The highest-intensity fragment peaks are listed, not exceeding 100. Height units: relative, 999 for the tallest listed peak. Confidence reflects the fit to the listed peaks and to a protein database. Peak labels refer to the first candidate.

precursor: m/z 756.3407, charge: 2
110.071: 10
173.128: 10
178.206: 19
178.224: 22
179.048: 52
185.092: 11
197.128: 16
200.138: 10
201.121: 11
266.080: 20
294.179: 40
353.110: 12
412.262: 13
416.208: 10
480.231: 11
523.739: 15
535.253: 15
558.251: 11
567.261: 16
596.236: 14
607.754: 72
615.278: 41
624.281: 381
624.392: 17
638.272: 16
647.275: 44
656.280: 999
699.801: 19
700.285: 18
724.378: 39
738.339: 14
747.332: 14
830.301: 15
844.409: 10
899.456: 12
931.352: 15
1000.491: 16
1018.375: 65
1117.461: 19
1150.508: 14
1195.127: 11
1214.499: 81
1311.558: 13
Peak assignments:
* 656.280 = y12^2
* 624.281 = y12-CH4SO^2
* 1214.499 = y11
* 607.754 = y11^2
* 1018.375 = y9
* 179.048 = y1
* 647.275 = y12-H2O^2
* 615.278 = b12-NH3^2
* 294.179 = internal PPV
* 266.080 = y2
* 1117.461 = y10
* 699.801 = y13^2
* 197.128 = internal PV
* 830.301 = y7
* 931.352 = y8
* 1150.508 = y11-CH4SO
* 596.236 = y5
* 747.332 = parent-H2O^2
* 1311.558 = y12
* 353.110 = y3
* 201.121 = b2
* 185.092 = internal SP
* 173.128 = a2
First choice: ISPPVSTSM(ox)KDSSC(cam)
Conf.: 99%
Other possibilities: -
Modified residues: oxidation on M9 and carbamidomethylation on C14
Monoisotopic mass: 1510.6643 Da
Precursor mass error: +1.7 ppm
Matched intensity: 87%
Neutral mass: 1510.667 Da
Peptide ends: one end was not made by the enzyme
Order not fixed by the main ion series: S8-M9, K10-D11

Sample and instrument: Synthetic tryptic peptide pools, 1 h LC gradient, Orbitrap Fusion Lumos, DDA with HCD, ion trap CID, ETD fragmentation methods. Experimental condition: run type: standard; material: synthetic tryptic peptide pool. How were the ions fragmented? By HCD. The peptides are synthetic standards.